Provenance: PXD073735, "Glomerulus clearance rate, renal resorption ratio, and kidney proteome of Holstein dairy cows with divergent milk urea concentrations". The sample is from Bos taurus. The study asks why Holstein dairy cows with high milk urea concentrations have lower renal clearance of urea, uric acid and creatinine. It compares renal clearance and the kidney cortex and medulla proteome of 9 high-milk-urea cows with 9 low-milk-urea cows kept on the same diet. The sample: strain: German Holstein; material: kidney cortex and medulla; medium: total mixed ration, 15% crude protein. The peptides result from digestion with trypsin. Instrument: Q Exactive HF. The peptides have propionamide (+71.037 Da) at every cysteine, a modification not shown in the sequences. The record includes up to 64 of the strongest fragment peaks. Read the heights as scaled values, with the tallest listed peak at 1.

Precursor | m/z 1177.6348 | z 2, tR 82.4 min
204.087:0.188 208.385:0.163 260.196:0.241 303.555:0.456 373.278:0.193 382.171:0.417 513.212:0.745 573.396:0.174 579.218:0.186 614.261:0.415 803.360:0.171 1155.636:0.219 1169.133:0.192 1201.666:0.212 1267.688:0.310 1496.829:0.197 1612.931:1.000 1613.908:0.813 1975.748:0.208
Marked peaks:
260.196	y2 +IK
373.278	y3 +I
573.396	y5 +TV
1612.931	y15
382.171	b4
513.212	b5 +M
614.261	b6 +T
1267.688	b12
1169.133	parent-17(2+)
Candidate peptides: {"(-17.03)-QVGNMTKPTTIIEVNGDTVIIK": "highly likely"}
PTMs: cyclisation to pyroglutamate on the N-terminus | Formula: C103H176N26O34S | Monoisotopic mass: 2353.2563 Da | Error: -0.5 ppm | Cleavages seen: 8 of 21 | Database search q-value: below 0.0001